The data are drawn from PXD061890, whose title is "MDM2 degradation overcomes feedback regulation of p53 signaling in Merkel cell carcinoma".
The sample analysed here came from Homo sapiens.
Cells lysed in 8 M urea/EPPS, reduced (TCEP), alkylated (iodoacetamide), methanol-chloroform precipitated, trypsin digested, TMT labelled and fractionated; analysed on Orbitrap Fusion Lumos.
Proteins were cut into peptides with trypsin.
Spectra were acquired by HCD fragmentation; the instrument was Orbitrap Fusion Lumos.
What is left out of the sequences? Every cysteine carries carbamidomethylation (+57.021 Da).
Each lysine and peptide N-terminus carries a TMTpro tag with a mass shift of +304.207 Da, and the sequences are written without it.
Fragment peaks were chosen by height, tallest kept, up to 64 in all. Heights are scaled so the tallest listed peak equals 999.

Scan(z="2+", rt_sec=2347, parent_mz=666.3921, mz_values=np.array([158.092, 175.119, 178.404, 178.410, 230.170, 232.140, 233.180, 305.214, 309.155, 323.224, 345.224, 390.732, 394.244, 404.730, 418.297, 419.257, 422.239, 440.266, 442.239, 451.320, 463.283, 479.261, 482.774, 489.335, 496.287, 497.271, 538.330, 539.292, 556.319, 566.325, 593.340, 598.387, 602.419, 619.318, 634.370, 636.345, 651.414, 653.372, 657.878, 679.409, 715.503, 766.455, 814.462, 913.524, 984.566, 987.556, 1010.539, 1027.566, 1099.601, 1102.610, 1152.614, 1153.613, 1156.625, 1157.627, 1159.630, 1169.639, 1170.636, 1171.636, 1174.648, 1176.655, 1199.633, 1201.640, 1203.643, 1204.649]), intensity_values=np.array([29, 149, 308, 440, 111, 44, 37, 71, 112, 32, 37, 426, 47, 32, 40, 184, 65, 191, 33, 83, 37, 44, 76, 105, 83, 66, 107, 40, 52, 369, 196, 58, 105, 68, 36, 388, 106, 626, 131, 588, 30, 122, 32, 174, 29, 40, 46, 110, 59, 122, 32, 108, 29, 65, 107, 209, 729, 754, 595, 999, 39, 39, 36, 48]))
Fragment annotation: y1 +R = 175.119, y2 +G = 232.140, y3 +L = 345.224, y5 +PN = 556.319, y6 +P = 653.372, y7 +L = 766.455, y8 +F = 913.524, b1 +N = 419.257, b2 +F = 566.325, b3 +L = 679.409, b6 +PPN = 987.556, y1-NH3 = 158.092, y4-NH3 = 442.239, y5-NH3 = 539.292, y6-NH3 = 636.345, a2 = 538.330, a3 = 651.414, prec-NH3^2 = 657.878, internal PPN = 309.155, internal LPPN = 422.239, internal PPNLG = 479.261, tag ion = 305.214
Best match: NFLPPNLGR
Est. probability: 99%
Alternatives: none
PTMs: only the fixed ones; Explained intensity: 34%; Observed mass: 1330.770 Da; Cleavage: one end was not made by the enzyme